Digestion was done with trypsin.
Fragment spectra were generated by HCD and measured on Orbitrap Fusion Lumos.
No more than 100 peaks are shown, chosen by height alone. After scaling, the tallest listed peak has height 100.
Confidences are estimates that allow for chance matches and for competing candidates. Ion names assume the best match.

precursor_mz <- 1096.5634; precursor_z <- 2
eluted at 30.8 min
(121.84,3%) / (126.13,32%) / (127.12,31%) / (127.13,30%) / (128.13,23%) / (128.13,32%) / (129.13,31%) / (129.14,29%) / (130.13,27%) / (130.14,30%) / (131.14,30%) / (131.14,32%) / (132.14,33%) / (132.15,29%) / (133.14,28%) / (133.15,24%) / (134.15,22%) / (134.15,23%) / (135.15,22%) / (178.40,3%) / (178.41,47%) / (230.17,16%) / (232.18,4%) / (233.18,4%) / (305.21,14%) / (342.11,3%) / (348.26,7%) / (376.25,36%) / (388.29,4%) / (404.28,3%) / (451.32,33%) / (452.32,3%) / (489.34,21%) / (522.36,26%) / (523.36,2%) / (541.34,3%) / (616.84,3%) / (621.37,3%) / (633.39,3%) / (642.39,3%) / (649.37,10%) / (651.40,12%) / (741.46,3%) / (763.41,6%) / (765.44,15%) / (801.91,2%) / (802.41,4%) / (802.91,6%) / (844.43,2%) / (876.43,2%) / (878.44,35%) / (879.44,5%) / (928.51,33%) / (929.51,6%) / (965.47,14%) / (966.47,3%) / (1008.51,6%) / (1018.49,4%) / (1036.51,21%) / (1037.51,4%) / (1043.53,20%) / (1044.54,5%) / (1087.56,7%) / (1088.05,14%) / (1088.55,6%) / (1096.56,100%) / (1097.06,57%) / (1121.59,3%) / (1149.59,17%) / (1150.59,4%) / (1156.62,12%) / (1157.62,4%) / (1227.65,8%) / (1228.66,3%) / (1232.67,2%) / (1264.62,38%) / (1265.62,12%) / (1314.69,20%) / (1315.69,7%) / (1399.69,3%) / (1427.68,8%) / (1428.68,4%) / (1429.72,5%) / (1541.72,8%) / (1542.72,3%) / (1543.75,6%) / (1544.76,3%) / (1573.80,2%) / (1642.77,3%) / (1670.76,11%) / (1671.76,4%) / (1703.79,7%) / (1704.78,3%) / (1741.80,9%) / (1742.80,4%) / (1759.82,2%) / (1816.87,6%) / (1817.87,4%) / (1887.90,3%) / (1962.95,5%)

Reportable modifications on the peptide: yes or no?
Yes, it carries a TMTpro tag on the N-terminus, carbamidomethylation on C3 and a TMTpro tag on K14.

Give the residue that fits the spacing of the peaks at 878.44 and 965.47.
Taking the difference yields 87.03, in agreement with serine (S), residue mass 87.03.

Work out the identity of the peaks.
- y1, 451.32
- y2, 522.36
- y3, 651.40
- y4, 765.44
- y5, 928.51
- y6, 1043.53
- y7, 1156.62
- y8, 1227.65
- y9, 1314.69
- y10, 1429.72
- y11, 1543.75
- y12, 1703.79
- y13, 1816.87
- b1, 376.25
- b2, 489.34
- b3, 649.37
- b4, 763.41
- b5, 878.44
- b6, 965.47
- b7, 1036.51
- b8, 1149.59
- b9, 1264.62
- b10, 1427.68
- b11, 1541.72
- b12, 1670.76
- b13, 1741.80
- y3-H2O, 633.39
- b7-H2O, 1018.49
- a1, 348.26
- a3, 621.37
- a7, 1008.51
- a8, 1121.59
- a10, 1399.69
- a12, 1642.77
- precursor-H2O++, 1087.56
- precursor-NH3++, 1088.05
- precursor++, 1096.56
- tag ion, 305.21
- reporter, 126.13
- reporter, 127.12
- reporter, 127.13
- reporter, 128.13
- reporter, 128.13
- reporter, 129.13
- reporter, 129.14
- reporter, 130.13
- reporter, 130.14
- reporter, 131.14
- reporter, 131.14
- reporter, 132.14
- reporter, 132.15
- reporter, 133.14
- reporter, 133.15
- reporter, 134.15
- reporter, 134.15
- reporter, 135.15
- y1 M+1, 452.32
- y2 M+1, 523.36
- b5 M+1, 879.44
- y5 M+1, 929.51
- b6 M+1, 966.47
- b7 M+1, 1037.51
- y6 M+1, 1044.54
- precursor-NH3++ M+1, 1088.55
- precursor++ M+1, 1097.06
- b8 M+1, 1150.59
- y7 M+1, 1157.62
- y8 M+1, 1228.66
- b9 M+1, 1265.62
- y9 M+1, 1315.69
- b10 M+1, 1428.68
- b11 M+1, 1542.72
- y11 M+1, 1544.76
- b12 M+1, 1671.76
- y12 M+1, 1704.78
- b13 M+1, 1742.80
- y13 M+1, 1817.87

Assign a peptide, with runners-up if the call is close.
(+304.21)-ALC(+57.02)NDSALDYNEAK(+304.21)
Match confidence: 99%

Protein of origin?
Sarcoplasmic/endoplasmic reticulum calcium ATPase 2 (ATP2A2, P16615), residues 418 to 431; the same sequence is also encoded elsewhere (other genes: 1).

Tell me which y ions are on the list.
y1, y2, y3, y4, y5, y6, y7, y8, y9, y10, y11, y12 and y13.

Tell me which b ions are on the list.
b1, b2, b3, b4, b5, b6, b7, b8, b9, b10, b11, b12 and b13.

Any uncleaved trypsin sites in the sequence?
Missed sites: 0.